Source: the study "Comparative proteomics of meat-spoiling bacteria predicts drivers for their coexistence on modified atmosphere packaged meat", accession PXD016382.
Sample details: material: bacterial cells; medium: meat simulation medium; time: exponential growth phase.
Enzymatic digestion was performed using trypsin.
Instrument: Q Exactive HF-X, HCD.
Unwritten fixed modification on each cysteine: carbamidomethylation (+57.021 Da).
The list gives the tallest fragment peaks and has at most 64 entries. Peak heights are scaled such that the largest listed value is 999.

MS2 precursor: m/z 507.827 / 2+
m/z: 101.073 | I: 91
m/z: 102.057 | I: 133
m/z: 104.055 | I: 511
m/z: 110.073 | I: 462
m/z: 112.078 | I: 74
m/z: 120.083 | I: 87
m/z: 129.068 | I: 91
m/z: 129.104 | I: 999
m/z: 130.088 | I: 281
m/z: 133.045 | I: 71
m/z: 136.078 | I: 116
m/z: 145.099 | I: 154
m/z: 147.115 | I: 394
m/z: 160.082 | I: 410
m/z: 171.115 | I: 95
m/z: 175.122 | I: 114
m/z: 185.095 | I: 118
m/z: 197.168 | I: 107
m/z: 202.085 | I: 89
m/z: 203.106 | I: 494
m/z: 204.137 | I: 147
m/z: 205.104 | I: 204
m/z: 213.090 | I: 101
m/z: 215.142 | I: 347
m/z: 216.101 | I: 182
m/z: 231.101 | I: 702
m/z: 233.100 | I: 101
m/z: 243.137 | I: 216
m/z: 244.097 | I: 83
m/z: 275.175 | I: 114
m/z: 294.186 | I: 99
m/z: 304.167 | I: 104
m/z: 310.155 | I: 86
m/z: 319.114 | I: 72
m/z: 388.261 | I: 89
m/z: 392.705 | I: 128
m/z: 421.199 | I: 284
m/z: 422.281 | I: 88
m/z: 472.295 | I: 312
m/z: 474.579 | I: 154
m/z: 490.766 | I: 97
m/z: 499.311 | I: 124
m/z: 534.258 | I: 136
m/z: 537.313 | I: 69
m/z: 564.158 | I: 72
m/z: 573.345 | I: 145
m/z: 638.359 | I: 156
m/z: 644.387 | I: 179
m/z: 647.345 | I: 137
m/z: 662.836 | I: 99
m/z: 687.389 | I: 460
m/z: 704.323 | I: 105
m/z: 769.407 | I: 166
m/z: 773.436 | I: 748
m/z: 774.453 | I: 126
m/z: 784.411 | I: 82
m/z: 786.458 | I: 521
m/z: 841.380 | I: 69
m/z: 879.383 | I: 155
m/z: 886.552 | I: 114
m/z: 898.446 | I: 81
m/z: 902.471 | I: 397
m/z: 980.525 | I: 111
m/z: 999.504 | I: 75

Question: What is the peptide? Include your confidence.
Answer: KISNAILAGK
Match confidence: confident

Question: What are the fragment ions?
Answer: y1-H2O at 129.104, y1-NH3 at 130.088, y1 at 147.115, y2 at 204.137, y3 at 275.175, y4 at 388.261, precursor-NH3(2+) at 499.311, y9 at 886.552